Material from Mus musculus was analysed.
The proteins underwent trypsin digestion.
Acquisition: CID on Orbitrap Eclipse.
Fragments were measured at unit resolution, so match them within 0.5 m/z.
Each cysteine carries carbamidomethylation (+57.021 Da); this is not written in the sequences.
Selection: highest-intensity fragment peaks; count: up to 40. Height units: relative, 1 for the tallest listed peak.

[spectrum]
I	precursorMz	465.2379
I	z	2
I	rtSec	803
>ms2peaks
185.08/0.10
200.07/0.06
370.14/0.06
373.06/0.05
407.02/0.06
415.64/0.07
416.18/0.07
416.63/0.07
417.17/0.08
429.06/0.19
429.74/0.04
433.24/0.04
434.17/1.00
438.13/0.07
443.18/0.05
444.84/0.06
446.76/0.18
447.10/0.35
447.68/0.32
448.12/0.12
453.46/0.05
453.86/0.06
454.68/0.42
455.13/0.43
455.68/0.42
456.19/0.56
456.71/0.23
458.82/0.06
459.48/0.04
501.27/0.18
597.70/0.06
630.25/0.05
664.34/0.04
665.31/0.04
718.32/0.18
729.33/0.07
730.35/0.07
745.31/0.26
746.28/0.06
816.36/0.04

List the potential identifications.
LADEPTQR (fairly high)

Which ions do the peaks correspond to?
mz,ion
185.08,b2
429.06,b4
456.19,precursor-H2O^2
501.27,y4
630.25,y5
745.31,y6
746.28,y6+i
816.36,y7